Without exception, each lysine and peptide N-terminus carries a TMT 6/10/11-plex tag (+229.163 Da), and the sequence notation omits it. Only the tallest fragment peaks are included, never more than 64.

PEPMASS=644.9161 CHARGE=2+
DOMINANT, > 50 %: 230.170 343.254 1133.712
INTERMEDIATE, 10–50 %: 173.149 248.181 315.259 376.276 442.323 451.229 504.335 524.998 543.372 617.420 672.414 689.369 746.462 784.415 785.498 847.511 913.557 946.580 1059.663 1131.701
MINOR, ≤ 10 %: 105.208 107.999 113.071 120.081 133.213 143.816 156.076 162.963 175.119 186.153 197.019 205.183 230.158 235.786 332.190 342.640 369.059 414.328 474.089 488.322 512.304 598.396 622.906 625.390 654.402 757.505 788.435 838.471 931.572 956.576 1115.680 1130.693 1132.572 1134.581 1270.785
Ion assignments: y1 = 376.276; y2 = 504.335; y3 = 617.420; y4 = 746.462; y5 = 847.511; y6 = 946.580; b1 = 343.254; b2 = 442.323; b3 = 543.372; b4 = 672.414; b5 = 785.498; b6 = 913.557; b4-H2O = 654.402; a1 = 315.259; a2 = 414.328; a5 = 757.505; whole tag = 230.170
Candidates:
1. LVTEIQK: firm, 99%
Mods: only the fixed ones; Elemental formula: C53[13C]8H107N11[15N]2O16; Intensity explained: 61%; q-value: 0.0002; Organism: Canis lupus

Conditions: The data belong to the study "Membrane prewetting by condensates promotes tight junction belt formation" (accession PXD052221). Sample source (organism): Canis lupus familiaris. The sample: strain: MDCK-II. Proteins were digested with trypsin. MS instrument: Orbitrap Fusion Lumos.